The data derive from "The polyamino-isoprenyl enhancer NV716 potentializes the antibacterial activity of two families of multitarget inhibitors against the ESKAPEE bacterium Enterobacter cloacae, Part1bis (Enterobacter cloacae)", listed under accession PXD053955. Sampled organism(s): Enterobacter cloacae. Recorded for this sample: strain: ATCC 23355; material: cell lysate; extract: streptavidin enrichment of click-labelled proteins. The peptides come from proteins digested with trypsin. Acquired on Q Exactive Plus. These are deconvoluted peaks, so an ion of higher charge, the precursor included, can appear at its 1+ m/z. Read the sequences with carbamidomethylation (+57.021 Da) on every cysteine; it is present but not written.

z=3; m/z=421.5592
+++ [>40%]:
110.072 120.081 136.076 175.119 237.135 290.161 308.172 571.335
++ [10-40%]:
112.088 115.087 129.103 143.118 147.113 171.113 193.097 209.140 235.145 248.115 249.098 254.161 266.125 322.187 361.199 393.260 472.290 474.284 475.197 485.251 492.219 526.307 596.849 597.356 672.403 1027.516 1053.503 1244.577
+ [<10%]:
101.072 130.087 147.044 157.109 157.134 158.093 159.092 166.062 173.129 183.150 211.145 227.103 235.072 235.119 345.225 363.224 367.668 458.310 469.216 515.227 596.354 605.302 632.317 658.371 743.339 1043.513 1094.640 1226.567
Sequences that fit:
#1 QHPEISPLWR, probability 0.99
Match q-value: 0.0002; Protein's organism: Enterobacter cloacae; Stretches of unproven order: Q1-H2, P3-E4
Annotation:
175.119 y1
361.199 y2
474.284 y3
571.335 y4
658.371 y5
266.125 b2
492.219 b4
605.302 b5
157.109 y1-H2O
158.093 y1-NH3
248.115 b2-H2O
249.098 b2-NH3
475.197 b4-NH3
101.072 a1
110.072 immonium H
112.088 immonium R-NH3
159.092 immonium W